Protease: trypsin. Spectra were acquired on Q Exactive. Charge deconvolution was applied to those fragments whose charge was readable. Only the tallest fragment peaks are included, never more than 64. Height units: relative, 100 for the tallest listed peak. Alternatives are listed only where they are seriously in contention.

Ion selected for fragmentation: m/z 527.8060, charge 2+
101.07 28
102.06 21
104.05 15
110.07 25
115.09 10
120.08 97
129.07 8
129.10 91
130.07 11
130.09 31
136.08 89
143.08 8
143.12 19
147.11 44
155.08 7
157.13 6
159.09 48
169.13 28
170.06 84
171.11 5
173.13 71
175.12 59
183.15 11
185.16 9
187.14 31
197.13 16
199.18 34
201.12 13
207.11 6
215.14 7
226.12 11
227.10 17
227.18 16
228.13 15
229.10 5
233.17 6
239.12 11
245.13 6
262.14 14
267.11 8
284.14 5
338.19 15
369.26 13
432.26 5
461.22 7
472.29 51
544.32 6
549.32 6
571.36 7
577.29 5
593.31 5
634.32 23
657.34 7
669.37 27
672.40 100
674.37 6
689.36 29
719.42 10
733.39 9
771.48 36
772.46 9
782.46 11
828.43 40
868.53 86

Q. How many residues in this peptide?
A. Residue count: 9.

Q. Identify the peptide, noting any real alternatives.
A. WPVTVPSLR
How sure: confident

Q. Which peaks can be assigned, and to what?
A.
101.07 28 ?
102.06 21 ?
104.05 15 ?
110.07 25 ?
115.09 10 ?
120.08 97 ?
129.07 8 ?
129.10 91 ?
130.07 11 ?
130.09 31 ?
136.08 89 ?
143.08 8 ?
143.12 19 ?
147.11 44 ?
155.08 7 ?
157.13 6 ?
159.09 48 imm(W)
169.13 28 ?
170.06 84 ?
171.11 5 ?
173.13 71 ?
175.12 59 y1
183.15 11 ?
185.16 9 ?
187.14 31 ?
197.13 16 ?
199.18 34 ?
201.12 13 ?
207.11 6 ?
215.14 7 ?
226.12 11 ?
227.10 17 ?
227.18 16 ?
228.13 15 y4-NH3^2
229.10 5 ?
233.17 6 ?
239.12 11 ?
245.13 6 ?
262.14 14 ?
267.11 8 ?
284.14 5 b2
338.19 15 ?
369.26 13 ?
432.26 5 ?
461.22 7 ?
472.29 51 y4
544.32 6 ?
549.32 6 ?
571.36 7 y5
577.29 5 ?
593.31 5 ?
634.32 23 ?
657.34 7 ?
669.37 27 ?
672.40 100 y6
674.37 6 ?
689.36 29 ?
719.42 10 ?
733.39 9 ?
771.48 36 y7
772.46 9 ?
782.46 11 ?
828.43 40 ?
868.53 86 y8

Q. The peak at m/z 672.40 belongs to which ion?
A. The ion y6 accounts for m/z 672.40: the last 6 residues (TVPSLR), charge 1+.